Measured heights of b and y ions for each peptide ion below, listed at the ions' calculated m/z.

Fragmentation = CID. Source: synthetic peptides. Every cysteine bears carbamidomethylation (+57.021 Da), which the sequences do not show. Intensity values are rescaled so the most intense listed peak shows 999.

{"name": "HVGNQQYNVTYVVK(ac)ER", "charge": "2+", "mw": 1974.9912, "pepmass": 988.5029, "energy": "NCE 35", "mz": [304.1616,408.1990,474.2671,518.2953,520.7490,536.2576,573.3355,664.3162,672.4039,827.3795,835.4672,836.9257,841.9285,870.4392,919.9734,936.5149,941.4224,1035.5834,1040.4908,1141.5385,1149.6262,1304.6018,1312.6896,1403.6703,1440.7482,1502.7386,1568.8068,1672.8442,1682.8496,1739.8711,1801.8867,1838.9396], "ab": [30,50,200,20,10,80,260,110,270,140,260,60,10,20,140,639,110,220,240,90,480,130,509,190,330,180,120,50,110,999,90,40], "ion": ["y2","b4","y3","y8 2+","b9 2+","b5","y4","b6","y5","b7","y6","b14 2+","y13 2+","y14 2+","y15 2+","y7","b8","y8","b9","b10","y9","b11","y10","b12","y11","b13","y12","b14","y13","y14","b15","y15"]}

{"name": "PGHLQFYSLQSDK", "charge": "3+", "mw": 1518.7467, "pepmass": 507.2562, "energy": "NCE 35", "mz": [147.1128,175.0895,203.1159,239.1188,262.1397,267.1452,292.1404,295.6609,339.1768,340.6794,349.1718,405.2245,420.7085,422.2110,465.7271,477.2303,494.2427,522.2691,533.2831,558.2720,586.2984,590.3144,614.8140,629.8144,677.3464,680.3515,683.3435,687.3279,711.8542,840.4098,843.4148,930.4468,987.4782,1043.5309], "ab": [30,20,20,20,40,220,100,70,70,150,160,130,110,360,270,390,240,70,220,70,180,320,140,40,999,330,30,110,60,200,70,40,100,10], "ion": ["y1","y3 2+","b4 2+","y4 2+","y2","b5 2+","b3","y5 2+","y6 2+","b6 2+","y3","b4","y7 2+","b7 2+","b8 2+","y4","y8 2+","b9 2+","b5","y9 2+","b10 2+","y5","y10 2+","b11 2+","y6","b6","y11 2+","b12 2+","y12 2+","y7","b7","b8","y8","b9"]}

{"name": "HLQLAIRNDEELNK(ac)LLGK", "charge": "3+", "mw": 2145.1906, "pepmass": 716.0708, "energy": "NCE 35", "mz": [251.1503,317.2183,379.2088,430.3024,492.2929,531.2961,563.3300,595.8174,600.4079,660.3387,676.4141,735.8992,773.9023,792.4412,827.5349,832.5152,858.9550,884.5018,915.4971,948.5311,956.5775,972.0391,1000.5498,1005.0731,1085.6201,1314.6899], "ab": [130,40,10,30,30,80,20,30,20,40,30,40,40,50,100,10,290,120,130,999,30,110,60,400,70,10], "ion": ["b2","y3","b3","y4","b4","b9 2+","b5","b10 2+","y5","b11 2+","b6","y12 2+","b13 2+","y13 2+","y7","b7","b14 2+","y15 2+","b15 2+","y16 2+","y8","b16 2+","b17 2+","y17 2+","y9","y11"]}

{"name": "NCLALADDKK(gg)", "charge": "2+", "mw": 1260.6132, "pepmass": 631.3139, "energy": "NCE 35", "mz": [261.1557,275.0808,345.6745,388.1649,389.2507,459.2020,494.2771,501.2397,504.2776,572.2861,574.2924,619.3046,643.3232,690.3417,758.3502,803.4258,873.3771,874.4629,987.5469,1001.4720], "ab": [140,410,50,380,190,500,30,80,410,220,809,689,80,999,190,779,100,829,240,170], "ion": ["y1","b2","y5 2+","b3","y2","b4","y8 2+","b9 2+","y3","b5","y9 2+","y4","b6","y5","b7","y6","b8","y7","y8","b9"]}

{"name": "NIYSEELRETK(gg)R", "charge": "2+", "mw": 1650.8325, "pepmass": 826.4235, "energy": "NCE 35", "mz": [391.1976,417.2568,458.7698,478.2296,503.2536,518.3045,523.2911,587.8124,607.2722,618.2988,631.3284,647.3471,712.8600,736.3148,739.3677,769.4021,803.4482,849.3989,916.5323,1005.5000,1045.5748,1134.5426,1174.6174,1235.5902,1261.6495,1424.7129,1477.7281], "ab": [220,150,999,40,50,769,579,120,50,30,210,649,629,140,120,909,290,70,310,310,80,539,50,200,80,50,579], "ion": ["b3","y2","y6 2+","b4","b8 2+","y3","y7 2+","y8 2+","b5","b10 2+","y9 2+","y4","y10 2+","b6","b11 2+","y11 2+","y5","b7","y6","b8","y7","b9","y8","b10","y9","y10","b11"]}